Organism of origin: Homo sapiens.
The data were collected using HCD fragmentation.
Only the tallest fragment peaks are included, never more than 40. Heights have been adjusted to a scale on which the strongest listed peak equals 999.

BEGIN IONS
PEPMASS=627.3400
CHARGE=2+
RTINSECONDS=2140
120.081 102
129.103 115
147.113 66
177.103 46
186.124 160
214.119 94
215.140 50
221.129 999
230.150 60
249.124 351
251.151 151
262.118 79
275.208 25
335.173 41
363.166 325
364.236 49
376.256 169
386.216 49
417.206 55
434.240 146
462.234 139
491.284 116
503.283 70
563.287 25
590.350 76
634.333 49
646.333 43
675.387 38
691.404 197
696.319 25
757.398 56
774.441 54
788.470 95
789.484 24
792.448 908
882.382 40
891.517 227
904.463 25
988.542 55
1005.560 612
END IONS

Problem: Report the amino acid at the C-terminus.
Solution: It is lysine (K).

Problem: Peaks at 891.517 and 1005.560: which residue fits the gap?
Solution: The gap equals 114.043 and corresponds to asparagine (N), which has a residue mass of 114.043.

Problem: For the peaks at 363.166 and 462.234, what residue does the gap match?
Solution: Gap: 99.068 | Match: valine (V) | Residue mass: 99.068

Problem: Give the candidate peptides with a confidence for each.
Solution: TFNVTVTKTDK [98%]

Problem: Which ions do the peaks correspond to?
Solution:
| m/z | ion |
|---|---|
| 221.13 | a2 |
| 792.45 | y7 |
| 1005.56 | y9 |
| 249.12 | b2 |
| 363.17 | b3 |
| 891.52 | y8 |
| 691.40 | y6 |
| 186.12 | NV-28 internal |
| 434.24 | a4 |
| 462.23 | b4 |
| 491.28 | y4 |
| 129.10 | y1-18 |
| 120.08 | imm(F) |
| 214.12 | NV internal |
| 262.12 | FN internal |
| 503.28 | y9^2 |
| 147.11 | y1 |
| 230.15 | TK internal |
| 988.54 | y9-17 |
| 774.44 | y7-18 |
| 335.17 | a3 |
| 563.29 | b5 |

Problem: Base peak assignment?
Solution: It is a2 at m/z 221.129: the first 2 residues (TF), charge 1+, minus CO.